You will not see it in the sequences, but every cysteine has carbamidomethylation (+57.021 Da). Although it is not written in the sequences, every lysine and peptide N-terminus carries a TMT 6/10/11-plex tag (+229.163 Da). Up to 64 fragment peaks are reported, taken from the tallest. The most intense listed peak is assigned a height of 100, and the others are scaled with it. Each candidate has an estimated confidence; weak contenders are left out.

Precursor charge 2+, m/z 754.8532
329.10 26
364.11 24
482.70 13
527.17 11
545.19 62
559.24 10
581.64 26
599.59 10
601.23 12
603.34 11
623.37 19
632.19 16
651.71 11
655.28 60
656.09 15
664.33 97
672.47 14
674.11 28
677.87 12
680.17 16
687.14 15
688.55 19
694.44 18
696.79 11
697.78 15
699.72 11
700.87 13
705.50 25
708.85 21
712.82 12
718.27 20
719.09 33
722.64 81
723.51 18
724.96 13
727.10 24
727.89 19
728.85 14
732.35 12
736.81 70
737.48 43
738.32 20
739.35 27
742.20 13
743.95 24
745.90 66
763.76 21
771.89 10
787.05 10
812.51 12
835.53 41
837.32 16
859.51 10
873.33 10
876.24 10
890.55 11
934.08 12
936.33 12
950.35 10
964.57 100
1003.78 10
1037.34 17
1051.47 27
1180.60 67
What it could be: {"EISYLESEM[Oxidation]Y": "secure, 99%"}
Error: -2.4 ppm
Bonds covered: 6 of 9
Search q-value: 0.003
Neutral mass: 1507.692 Da
Interpreted peaks:
mz,ion
329.10,y2
545.19,y4
674.11,y5
950.35,y7
1037.34,y8
559.24,b3
835.53,b5
964.57,b6
1051.47,b7
1180.60,b8
527.17,y4-H2O
694.44,a4
745.90,p-H2O++

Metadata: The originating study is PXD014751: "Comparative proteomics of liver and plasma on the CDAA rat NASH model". Species: Rattus norvegicus. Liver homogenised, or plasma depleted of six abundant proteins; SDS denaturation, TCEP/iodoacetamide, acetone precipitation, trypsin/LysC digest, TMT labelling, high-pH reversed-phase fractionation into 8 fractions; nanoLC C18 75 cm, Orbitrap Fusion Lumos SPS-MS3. Digest: trypsin. Note that the data were acquired on Orbitrap Fusion Lumos with CID fragmentation. Fragment masses are of low resolution, good to about 0.5 m/z.